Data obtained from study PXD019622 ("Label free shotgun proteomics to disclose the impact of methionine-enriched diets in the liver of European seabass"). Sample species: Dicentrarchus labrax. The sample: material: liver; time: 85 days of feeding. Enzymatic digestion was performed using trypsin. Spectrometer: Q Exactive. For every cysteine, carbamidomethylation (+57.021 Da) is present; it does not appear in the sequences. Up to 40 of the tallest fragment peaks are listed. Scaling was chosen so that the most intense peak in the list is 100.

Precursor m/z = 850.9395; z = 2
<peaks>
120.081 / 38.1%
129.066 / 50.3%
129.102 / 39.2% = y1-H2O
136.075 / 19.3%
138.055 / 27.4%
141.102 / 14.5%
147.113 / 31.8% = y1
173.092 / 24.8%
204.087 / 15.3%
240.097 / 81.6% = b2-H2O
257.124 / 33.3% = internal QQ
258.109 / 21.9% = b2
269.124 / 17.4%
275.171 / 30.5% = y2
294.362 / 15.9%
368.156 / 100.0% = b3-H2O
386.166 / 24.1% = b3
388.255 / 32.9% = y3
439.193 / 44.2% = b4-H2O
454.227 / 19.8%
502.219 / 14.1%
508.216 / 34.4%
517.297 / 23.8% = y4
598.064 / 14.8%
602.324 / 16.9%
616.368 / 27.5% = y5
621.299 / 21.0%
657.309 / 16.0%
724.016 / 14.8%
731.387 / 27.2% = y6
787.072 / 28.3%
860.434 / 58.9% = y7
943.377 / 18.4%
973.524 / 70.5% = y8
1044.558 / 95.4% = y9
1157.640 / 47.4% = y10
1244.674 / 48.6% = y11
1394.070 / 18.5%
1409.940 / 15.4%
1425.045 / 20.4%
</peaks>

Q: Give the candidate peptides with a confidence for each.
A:
#1 EQQASLALEDVELQK: 99%

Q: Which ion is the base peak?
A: The ion observed at m/z 368.156 is b3-H2O. It represents the first 3 residues (EQQ), charge 1+ after loss of water.

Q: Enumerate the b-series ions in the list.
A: b2 and b3.

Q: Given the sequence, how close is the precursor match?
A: The computed m/z is 850.9387; the error is therefore +0.9 ppm.